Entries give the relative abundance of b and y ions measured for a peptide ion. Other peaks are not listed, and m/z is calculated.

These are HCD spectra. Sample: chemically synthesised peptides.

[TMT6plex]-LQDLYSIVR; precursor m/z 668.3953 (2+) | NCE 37
• 175.119 | 1000 = y1
• 274.187 | 100 = y2
• 343.254 | 380 = b1
• 387.271 | 40 = y3
• 471.313 | 180 = b2
• 474.303 | 80 = y4
• 586.340 | 970 = b3
• 637.367 | 110 = y5
• 699.424 | 470 = b4
• 750.451 | 850 = y6
• 862.487 | 320 = b5
• 865.478 | 180 = y7
• 949.519 | 580 = b6
• 993.536 | 340 = y8
• 1062.603 | 200 = b7
• 1161.672 | 240 = b8

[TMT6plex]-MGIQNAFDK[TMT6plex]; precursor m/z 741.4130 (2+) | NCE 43
• 361.211 | 480 = b1
• 376.276 | 1000 = y1
• 418.232 | 830 = b2
• 491.303 | 270 = y2
• 531.316 | 450 = b3
• 638.371 | 170 = y3
• 659.375 | 300 = b4
• 709.408 | 150 = y4
• 773.418 | 320 = b5
• 823.451 | 130 = y5
• 844.455 | 160 = b6
• 951.510 | 70 = y6
• 991.523 | 50 = b7
• 1106.550 | 140 = b8
• 1121.615 | 60 = y8

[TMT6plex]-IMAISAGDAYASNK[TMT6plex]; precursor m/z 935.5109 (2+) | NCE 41
• 343.254 | 880 = b1
• 376.276 | 330 = y1
• 474.295 | 1000 = b2
• 490.319 | 180 = y2
• 545.332 | 900 = b3
• 577.351 | 250 = y3
• 648.388 | 160 = y4
• 658.416 | 300 = b4
• 745.448 | 180 = b5
• 811.451 | 70 = y5
• 816.485 | 50 = b6
• 873.507 | 40 = b7
• 882.488 | 120 = y6
• 988.534 | 190 = b8
• 997.515 | 20 = y7
• 1054.537 | 40 = y8
• 1059.571 | 60 = b9
• 1125.574 | 30 = y9
• 1212.606 | 40 = y10
• 1222.634 | 30 = b10
• 1325.690 | 10 = y11

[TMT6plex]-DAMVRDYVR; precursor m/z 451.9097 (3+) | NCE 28
• 175.119 | 630 = y1
• 274.187 | 50 = y2
• 276.642 | 10 = y4^2
• 345.197 | 420 = b1
• 401.726 | 170 = b5^2
• 404.227 | 20 = y6^2
• 416.234 | 300 = b2
• 437.251 | 460 = y3
• 459.239 | 780 = b6^2
• 469.747 | 40 = y7^2
• 505.266 | 1000 = y8^2
• 540.771 | 440 = b7^2
• 547.275 | 460 = b3
• 552.278 | 260 = y4
• 590.305 | 700 = b8^2
• 646.343 | 100 = b4

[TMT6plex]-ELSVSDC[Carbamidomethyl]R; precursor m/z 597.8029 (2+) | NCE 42
• 175.119 | 120 = y1
• 335.150 | 1000 = y2
• 359.213 | 220 = b1
• 450.177 | 10 = y3
• 472.297 | 100 = b2
• 537.209 | 10 = y4
• 559.329 | 170 = b3
• 636.277 | 10 = y5
• 658.397 | 50 = b4
• 723.309 | 30 = y6
• 745.429 | 30 = b5
• 836.393 | 50 = y7
• 860.456 | 130 = b6

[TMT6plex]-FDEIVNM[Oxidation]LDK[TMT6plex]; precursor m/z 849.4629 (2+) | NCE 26
• 376.276 | 1000 = y1
• 377.239 | 170 = b1
• 491.303 | 50 = y2
• 492.266 | 530 = b2
• 604.387 | 40 = y3
• 621.308 | 220 = b3
• 734.392 | 270 = b4
• 751.422 | 40 = y4
• 833.461 | 280 = b5
• 865.465 | 190 = y5
• 947.504 | 50 = b6
• 964.534 | 200 = y6
• 1077.618 | 120 = y7
• 1206.660 | 380 = y8
• 1207.623 | 140 = b8
• 1321.687 | 120 = y9
• 1322.650 | 630 = b9

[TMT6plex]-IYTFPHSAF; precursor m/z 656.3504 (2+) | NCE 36
• 166.086 | 30 = y1
• 343.254 | 60 = b1
• 461.214 | 20 = y4
• 494.776 | 130 = b6^2
• 506.318 | 90 = b2
• 538.292 | 90 = b7^2
• 558.267 | 50 = y5
• 573.811 | 20 = b8^2
• 607.365 | 480 = b3
• 754.434 | 1000 = b4
• 851.486 | 40 = b5
• 988.545 | 10 = b6

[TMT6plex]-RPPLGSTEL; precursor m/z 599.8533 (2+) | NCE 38
• 132.102 | 160 = y1
• 261.145 | 50 = y2
• 347.234 | 70 = b4^2
• 362.192 | 40 = y3
• 375.745 | 90 = b5^2
• 386.271 | 420 = b1
• 419.261 | 130 = b6^2
• 469.785 | 240 = b7^2
• 534.306 | 1000 = b8^2
• 580.377 | 10 = b3
• 693.461 | 30 = b4
• 716.383 | 40 = y7
• 750.482 | 60 = b5
• 813.435 | 310 = y8
• 837.514 | 80 = b6
• 938.562 | 60 = b7
• 1067.605 | 60 = b8

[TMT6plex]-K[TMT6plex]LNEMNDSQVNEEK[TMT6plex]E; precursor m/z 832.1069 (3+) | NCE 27
• 472.302 | 222 = b4^2
• 505.318 | 222 = y2
• 537.823 | 111 = b5^2
• 594.844 | 111 = b6^2
• 634.361 | 222 = y3
• 652.358 | 1000 = b7^2
• 695.874 | 333 = b8^2
• 759.903 | 778 = b9^2
• 763.404 | 222 = y4
• 809.437 | 556 = b10^2
• 866.459 | 111 = b11^2
• 877.446 | 556 = y5
• 976.515 | 222 = y6
• 1191.605 | 111 = y8

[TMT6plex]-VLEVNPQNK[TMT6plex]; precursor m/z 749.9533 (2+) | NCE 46
• 329.239 | 1000 = b1
• 376.276 | 240 = y1
• 442.323 | 590 = b2
• 490.319 | 240 = y2
• 571.365 | 970 = b3
• 618.377 | 80 = y3
• 670.434 | 180 = b4
• 715.430 | 310 = y4
• 784.477 | 130 = b5
• 829.473 | 40 = y5

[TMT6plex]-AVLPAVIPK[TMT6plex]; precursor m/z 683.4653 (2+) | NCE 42
• 301.207 | 820 = b1
• 376.276 | 160 = y1
• 400.276 | 840 = b2
• 473.328 | 1000 = y2
• 513.360 | 380 = b3
• 586.413 | 80 = y3
• 610.413 | 20 = b4
• 681.450 | 130 = b5
• 685.481 | 20 = y4
• 756.518 | 10 = y5
• 780.518 | 100 = b6
• 853.571 | 70 = y6
• 893.602 | 40 = b7
• 966.655 | 10 = y7

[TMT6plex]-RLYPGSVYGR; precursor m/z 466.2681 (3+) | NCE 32
• 175.119 | 210 = y1
• 193.639 | 230 = b1^2
• 198.106 | 20 = y3^2
• 232.140 | 90 = y2
• 247.640 | 10 = y4^2
• 250.181 | 120 = b2^2
• 331.713 | 180 = b3^2
• 368.193 | 350 = y7^2
• 380.239 | 90 = b4^2
• 386.271 | 60 = b1
• 395.204 | 450 = y3
• 408.750 | 110 = b5^2
• 452.266 | 520 = b6^2
• 494.272 | 240 = y4
• 499.355 | 50 = b2
• 501.800 | 540 = b7^2
• 581.304 | 420 = y5
• 583.332 | 250 = b8^2
• 611.843 | 270 = b9^2
• 638.326 | 890 = y6
• 662.419 | 90 = b3
• 735.378 | 1000 = y7
• 816.493 | 30 = b5
• 898.442 | 130 = y8
• 903.525 | 150 = b6
• 1002.593 | 110 = b7
• 1011.526 | 70 = y9